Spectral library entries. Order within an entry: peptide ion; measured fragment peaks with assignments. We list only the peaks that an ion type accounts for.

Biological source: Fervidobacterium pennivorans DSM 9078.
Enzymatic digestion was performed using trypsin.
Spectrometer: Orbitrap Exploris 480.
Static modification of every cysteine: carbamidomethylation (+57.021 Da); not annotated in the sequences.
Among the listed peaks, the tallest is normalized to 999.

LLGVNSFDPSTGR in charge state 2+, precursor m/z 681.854
  <120.081, 999> = imm(F)
  <199.180, 353> = a2
  <227.175, 197> = b2
  <284.197, 192> = b3
  <517.272, 677> = y5
  <632.298, 91> = y6
  <779.366, 86> = y7
  <866.399, 132> = y8
  <980.441, 306> = y9
  <1136.531, 252> = y11
ID confidence: 99%

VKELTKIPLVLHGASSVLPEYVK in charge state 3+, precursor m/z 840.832
  <129.102, 999> = y1-H2O
  <130.086, 119> = y1-NH3
  <136.076, 272> = imm(Y)
  <147.113, 286> = y1
  <211.144, 87> = b2-NH3
  <215.139, 60> = internal LT
  <227.102, 141> = internal PE
  <228.170, 169> = b2
  <230.150, 97> = internal TK
  <246.181, 109> = y2
  <310.212, 66> = internal PLV
  <357.214, 176> = b3
  <371.229, 210> = internal KEL
  <390.166, 113> = internal PEY
  <409.245, 82> = y3
  <470.291, 98> = b4
  <472.279, 59> = internal KELT
  <635.340, 418> = y5
  <643.839, 181> = y12 2+
  <699.447, 85> = b6
  <748.428, 91> = y6
  <794.516, 89> = b7-H2O
  <807.811, 61> = y22 3+
  <812.531, 194> = b7
  <854.983, 237> = y16 2+
  <878.025, 62> = b17-H2O 2+
  <887.043, 66> = b17 2+
  <911.525, 88> = y17 2+
  <943.573, 223> = b18 2+
  <975.556, 62> = y18 2+
  <1021.553, 123> = y9
  <1026.101, 90> = y19 2+
  <1056.631, 95> = b20 2+
  <1092.593, 107> = y10
  <1121.748, 78> = b10
  <1138.658, 92> = y21-NH3 2+
  <1147.169, 77> = y21 2+
  <1147.667, 130> = y21 2+ isotope
  <1149.612, 438> = y11
  <1234.822, 133> = b11
  <1286.676, 188> = y12
  <1399.769, 81> = y13
  <1708.993, 129> = y16
ID confidence: 99%

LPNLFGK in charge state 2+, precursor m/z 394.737
  <120.081, 337> = imm(F)
  <129.102, 598> = y1-H2O
  <130.086, 340> = y1-NH3
  <147.113, 417> = y1
  <183.149, 154> = a2
  <184.108, 55> = internal PN-CO
  <186.124, 81> = y2-H2O
  <187.107, 39> = y2-NH3
  <200.139, 73> = internal NL-CO
  <204.134, 277> = y2
  <211.144, 128> = b2
  <212.103, 386> = internal PN
  <228.133, 91> = internal NL
  <325.186, 341> = b3
  <329.681, 130> = y6-NH3 2+
  <338.194, 999> = y6 2+
  <351.202, 373> = y3
  <375.203, 48> = internal NLF
  <464.285, 245> = y4
  <472.252, 85> = internal PNLF
  <529.278, 71> = internal PNLFG
  <561.303, 107> = y5-NH3
  <578.329, 498> = y5
  <658.354, 40> = y6-NH3
  <675.381, 769> = y6
ID confidence: 99%